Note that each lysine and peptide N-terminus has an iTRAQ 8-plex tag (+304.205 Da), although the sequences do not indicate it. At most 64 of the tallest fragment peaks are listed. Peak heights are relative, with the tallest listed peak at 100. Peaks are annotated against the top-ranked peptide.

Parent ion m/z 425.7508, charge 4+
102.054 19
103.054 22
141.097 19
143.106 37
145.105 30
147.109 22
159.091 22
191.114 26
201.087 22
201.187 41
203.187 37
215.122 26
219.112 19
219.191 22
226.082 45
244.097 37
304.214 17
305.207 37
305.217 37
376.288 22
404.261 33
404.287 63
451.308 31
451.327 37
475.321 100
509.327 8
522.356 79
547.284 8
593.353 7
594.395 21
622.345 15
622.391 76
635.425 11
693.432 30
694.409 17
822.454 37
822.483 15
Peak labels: b2 at 475.321 | y2 at 522.356 | b3 at 622.391 | b1 at 404.287 | internal EN-H2O at 226.082 | b5 at 822.454 | internal EN at 244.097 | cleaved tag at 305.217 | y1 at 451.327 | b4 at 693.432 | internal AE at 201.087 | a1 at 376.288 | a3 at 594.395 | imm. E at 102.054 | internal AF at 219.112 | y3 at 635.425
Call: VAFAENEIAK 99%
Modifications: only the fixed ones | Monoisotopic mass: 1698.9766 Da | Bonds covered: 8 of 9 | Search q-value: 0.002

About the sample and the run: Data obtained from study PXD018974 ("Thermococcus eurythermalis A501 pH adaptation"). Taxonomy: Thermococcus eurythermalis. Experimental condition: strain: A501; material: cells; medium: Thermococcales rich medium; time: mid-exponential phase; mixed conditions: pH 4, pH 7 (control), pH 9; genome: CP008887-CP008888. Protease: trypsin. Instrument for these spectra: TripleTOF 5600.